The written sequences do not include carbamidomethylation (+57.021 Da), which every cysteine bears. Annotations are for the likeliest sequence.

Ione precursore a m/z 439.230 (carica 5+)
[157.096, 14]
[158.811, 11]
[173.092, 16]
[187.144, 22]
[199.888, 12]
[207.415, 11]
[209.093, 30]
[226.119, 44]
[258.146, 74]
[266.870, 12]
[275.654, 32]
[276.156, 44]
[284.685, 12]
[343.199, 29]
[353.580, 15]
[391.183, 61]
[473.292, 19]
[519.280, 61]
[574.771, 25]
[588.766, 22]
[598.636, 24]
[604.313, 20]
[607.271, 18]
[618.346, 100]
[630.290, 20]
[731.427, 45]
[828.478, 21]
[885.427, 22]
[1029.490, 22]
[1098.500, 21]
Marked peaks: 173.092 is b2, 258.146 is y2-H2O, 276.156 is y2, 343.199 is int(VKD), 391.183 is y3, 473.292 is y8++, 519.280 is y4, 588.766 is b11++, 618.346 is y5, 731.427 is y6
Sequence: ATNKYGTDHTSATLIVKDEK (0.90)
Modifications: none | Formula: C94H154N26O34 | Backbone bonds with an ion: 8 of 19 | Measured neutral mass: 2191.114 Da | Stretches of unproven order: A1-T2, N3-S11, T13-L14, E19-K20

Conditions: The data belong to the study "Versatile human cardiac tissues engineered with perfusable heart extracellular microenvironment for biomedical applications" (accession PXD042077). Species: Sus scrofa domesticus. Enzymatic digestion was performed using trypsin. The mass spectrometer used was Q Exactive HF, with HCD as the fragmentation method.